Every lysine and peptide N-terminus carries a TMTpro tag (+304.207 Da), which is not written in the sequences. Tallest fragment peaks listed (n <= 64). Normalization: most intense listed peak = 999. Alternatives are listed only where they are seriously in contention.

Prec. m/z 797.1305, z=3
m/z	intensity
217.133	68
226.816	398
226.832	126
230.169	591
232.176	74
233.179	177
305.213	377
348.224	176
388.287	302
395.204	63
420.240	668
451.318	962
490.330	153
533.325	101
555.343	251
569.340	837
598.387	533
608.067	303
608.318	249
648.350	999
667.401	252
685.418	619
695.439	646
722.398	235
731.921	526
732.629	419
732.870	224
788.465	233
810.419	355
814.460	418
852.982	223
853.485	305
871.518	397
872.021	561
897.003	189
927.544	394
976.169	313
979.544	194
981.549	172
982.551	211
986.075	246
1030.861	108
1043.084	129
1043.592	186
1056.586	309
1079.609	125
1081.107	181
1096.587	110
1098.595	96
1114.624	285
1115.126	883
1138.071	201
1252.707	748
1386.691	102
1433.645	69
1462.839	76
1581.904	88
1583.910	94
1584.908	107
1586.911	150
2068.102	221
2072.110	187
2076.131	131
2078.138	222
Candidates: {"DLDGKPVELESFK": "99%"}
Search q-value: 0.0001
Protein match: Thiol:disulfide interchange protein tlpA (resA, Q6MJ38)
Position in protein: 62-74
Taxon: Bdellovibrio bacteriovorus
Observed mass: 2388.370 Da
Fragment matches:
451.318	y1
598.387	y2
685.418	y3
814.460	y4
927.544	y5
1056.586	y6
1252.707	y8
871.518	y10++
420.240	b1
533.325	b2
648.350	b3
569.340	b5++
667.401	b7++
1462.839	b8
731.921	b8++
788.465	b9++
852.982	b10++
490.330	int(GK)
305.213	tag ion
853.485	b10++ isotope
872.021	y10++ isotope

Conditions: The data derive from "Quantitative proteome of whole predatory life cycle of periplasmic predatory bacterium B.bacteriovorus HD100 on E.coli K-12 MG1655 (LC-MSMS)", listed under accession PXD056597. Organism of origin: Bdellovibrio bacteriovorus HD100. Sample conditions: strain: HD100 and K-12 MG1655; material: cell pellet; genotype: wild type; medium: Ca/HEPES buffer. Protein digestion was performed with trypsin. Instrument = Orbitrap Fusion Lumos.